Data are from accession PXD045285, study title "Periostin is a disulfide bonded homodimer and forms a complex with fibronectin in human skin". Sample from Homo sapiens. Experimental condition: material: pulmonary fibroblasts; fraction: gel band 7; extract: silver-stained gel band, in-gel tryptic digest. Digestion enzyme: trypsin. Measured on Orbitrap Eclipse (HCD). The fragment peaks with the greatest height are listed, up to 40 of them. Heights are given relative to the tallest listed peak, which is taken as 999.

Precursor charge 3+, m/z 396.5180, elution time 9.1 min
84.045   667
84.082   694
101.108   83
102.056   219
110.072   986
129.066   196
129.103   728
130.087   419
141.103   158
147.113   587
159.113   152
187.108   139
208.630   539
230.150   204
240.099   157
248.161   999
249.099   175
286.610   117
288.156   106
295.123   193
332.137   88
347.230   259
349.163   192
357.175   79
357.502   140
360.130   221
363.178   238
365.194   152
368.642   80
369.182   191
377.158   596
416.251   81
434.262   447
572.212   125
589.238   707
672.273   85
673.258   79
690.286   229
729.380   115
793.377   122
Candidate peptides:
- EQHPDM[+15.9949]SVTK | 99%
Elemental formula: C48H78N14O19S
Calculated monoisotopic mass: 1186.5288 Da
Intensity explained: 83%
Stretches of unproven order: E1-H3, P4-M6
Labelled peaks: imm E-H2O 84.045, imm K-NH3 84.082, imm K 101.108, a1 102.056, imm H 110.072, y1-H2O 129.103, y1-NH3 130.087, y1 147.113, internal-SV-CO 159.113, internal-SV 187.108, y4-H2O++ 208.630, y2-H2O 230.150, b2-H2O 240.099, y2 248.161, internal-SVT 288.156, b5-H2O++ 295.123, y3 347.230, internal-QHP 363.178, b6-H2O++ 368.642, b3-H2O 377.158, y4-H2O 416.251, y4 434.262, b5-H2O 589.238, b6-CH4SO 690.286, y7-CH4SO 729.380, y7 793.377